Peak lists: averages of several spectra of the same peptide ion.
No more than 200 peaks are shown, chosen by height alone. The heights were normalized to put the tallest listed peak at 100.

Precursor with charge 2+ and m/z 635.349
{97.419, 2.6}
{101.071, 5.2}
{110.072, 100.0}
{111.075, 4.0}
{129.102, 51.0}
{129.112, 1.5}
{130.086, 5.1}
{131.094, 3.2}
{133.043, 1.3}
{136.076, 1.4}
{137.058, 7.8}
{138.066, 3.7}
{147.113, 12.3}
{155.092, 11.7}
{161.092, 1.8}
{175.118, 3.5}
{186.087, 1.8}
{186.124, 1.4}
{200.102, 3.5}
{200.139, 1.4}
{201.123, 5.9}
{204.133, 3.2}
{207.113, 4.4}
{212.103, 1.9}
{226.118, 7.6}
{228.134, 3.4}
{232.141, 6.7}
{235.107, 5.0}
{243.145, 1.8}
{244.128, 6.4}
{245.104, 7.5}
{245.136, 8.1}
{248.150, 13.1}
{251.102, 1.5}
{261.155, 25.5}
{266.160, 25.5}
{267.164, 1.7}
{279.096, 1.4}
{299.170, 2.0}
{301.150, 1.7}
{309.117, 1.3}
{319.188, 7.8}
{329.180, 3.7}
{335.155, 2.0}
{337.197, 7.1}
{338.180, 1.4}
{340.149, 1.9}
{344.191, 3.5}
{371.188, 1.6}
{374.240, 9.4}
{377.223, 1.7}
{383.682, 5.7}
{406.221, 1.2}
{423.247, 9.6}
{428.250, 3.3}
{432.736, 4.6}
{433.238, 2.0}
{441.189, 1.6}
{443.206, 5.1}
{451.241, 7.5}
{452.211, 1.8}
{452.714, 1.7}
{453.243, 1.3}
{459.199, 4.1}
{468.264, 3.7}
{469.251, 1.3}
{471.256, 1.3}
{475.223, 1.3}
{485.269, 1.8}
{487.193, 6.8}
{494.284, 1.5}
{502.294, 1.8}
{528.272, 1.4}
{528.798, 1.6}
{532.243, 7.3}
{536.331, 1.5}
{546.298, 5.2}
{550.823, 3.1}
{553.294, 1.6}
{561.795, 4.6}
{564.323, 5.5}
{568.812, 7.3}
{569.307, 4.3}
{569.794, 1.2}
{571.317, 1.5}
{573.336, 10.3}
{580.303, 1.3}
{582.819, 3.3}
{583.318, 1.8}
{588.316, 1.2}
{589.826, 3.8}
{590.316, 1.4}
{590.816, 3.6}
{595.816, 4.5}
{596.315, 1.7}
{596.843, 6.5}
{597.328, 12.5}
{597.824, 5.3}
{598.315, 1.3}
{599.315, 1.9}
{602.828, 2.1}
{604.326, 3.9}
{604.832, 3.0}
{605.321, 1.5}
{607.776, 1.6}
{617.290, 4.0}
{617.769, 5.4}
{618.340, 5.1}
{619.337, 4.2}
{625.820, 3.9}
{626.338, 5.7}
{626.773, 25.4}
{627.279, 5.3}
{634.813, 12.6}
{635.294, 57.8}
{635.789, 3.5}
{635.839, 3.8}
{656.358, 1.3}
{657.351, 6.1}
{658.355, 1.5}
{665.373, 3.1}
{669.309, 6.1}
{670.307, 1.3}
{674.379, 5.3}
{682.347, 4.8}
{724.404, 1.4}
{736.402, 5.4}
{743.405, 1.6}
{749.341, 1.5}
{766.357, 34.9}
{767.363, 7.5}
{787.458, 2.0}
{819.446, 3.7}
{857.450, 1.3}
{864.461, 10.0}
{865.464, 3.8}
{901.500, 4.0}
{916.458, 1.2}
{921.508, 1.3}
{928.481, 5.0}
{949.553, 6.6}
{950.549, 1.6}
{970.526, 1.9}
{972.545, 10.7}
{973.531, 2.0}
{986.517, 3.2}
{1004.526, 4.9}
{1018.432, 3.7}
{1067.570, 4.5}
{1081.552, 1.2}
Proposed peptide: HKANLTAQI(+31.99)NK
Est. probability: 0.99
Modifications: dioxidation on I9 | Chemical formula: C53H92N18O18 | Share of listed intensity explained: 40% | Source protein: Small ribosomal subunit protein bS20 (rpsT, P0A7U7) | Position in protein: 75-85 | Taxon: Escherichia coli
Fragment ions:
Imm-Q	101.07
Imm-H	110.07
Imm-H isotope	111.08
y1-H2O	129.10
y1-NH3	130.09
y1	147.11
y2-H2O	243.15
y2-NH3	244.13
b2-H2O	248.15
y2	261.16
b2	266.16
b2 isotope	267.16
int. ANL	299.17
int. TAQ	301.15
b3-H2O	319.19
int. NLT	329.18
b3	337.20
y3	406.22
a4	423.25
b8++	432.74
b8++ isotope	433.24
b4	451.24
a5	536.33
b10-H2O++	553.29
b5	564.32
y5	605.32
precursor-H2O++	626.34
b6	665.37
b7	736.40
y7	819.45
b8	864.46
b8 isotope	865.46
y8-NH3	916.46
y9-H2O	986.52
y9	1004.53

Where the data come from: Derived from Escherichia coli. Peptides were fragmented with HCD.